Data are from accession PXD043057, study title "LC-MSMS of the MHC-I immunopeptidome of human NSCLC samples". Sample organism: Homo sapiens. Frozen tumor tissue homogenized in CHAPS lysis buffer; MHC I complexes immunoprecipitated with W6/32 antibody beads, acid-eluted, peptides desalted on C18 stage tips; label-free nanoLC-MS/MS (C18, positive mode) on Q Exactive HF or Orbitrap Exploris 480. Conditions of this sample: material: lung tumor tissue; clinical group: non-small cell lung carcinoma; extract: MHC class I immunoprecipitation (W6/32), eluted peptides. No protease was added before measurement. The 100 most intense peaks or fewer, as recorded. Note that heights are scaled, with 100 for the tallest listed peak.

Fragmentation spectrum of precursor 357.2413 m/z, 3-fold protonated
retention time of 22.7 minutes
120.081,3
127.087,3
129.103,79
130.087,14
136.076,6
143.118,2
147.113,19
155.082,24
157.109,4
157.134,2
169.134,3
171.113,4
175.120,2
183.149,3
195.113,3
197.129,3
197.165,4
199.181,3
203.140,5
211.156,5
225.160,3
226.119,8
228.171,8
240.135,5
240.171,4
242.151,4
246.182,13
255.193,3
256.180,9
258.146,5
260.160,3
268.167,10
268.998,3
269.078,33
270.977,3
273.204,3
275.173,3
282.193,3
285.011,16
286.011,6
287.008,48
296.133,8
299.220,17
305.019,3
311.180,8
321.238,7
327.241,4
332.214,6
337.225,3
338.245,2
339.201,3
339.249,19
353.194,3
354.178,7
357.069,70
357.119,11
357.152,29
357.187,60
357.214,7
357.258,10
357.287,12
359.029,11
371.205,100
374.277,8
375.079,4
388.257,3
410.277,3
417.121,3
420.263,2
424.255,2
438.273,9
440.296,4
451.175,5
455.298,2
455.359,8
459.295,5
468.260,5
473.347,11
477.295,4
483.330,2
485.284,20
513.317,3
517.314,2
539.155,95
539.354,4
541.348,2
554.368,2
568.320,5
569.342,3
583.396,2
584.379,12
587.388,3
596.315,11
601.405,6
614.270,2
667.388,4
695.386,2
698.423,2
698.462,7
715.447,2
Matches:
  KIIQKALQK 0.90
Chemical formula: C49H92N14O12
Calculated mass: 1068.7019 Da
Backbone bonds with an ion: 6 of 8
From protein: Calpain-2 catalytic subunit (CAPN2, P17655)
Order taken from the database: K1-I3
Peaks accounted for:
ion	m/z
y1	147.113
y2	275.173
y3	388.257
y4	459.295
y5	587.388
y6	715.447
b4	483.330
y1-H2O	129.103
y1-NH3	130.087
y2-NH3	258.146
y6-NH3	698.423
b2-NH3	225.160
b3-NH3	338.245
b3-H2O(2+)	169.134
Probably mixed in: RVDPQVKVK/3 at m/z 356.89, with y2 246.182, b2 256.180, b3 371.205, y3 374.277, b4 468.260, y4 473.347, b5 596.315, y5 601.405, b6 695.386, y6 698.462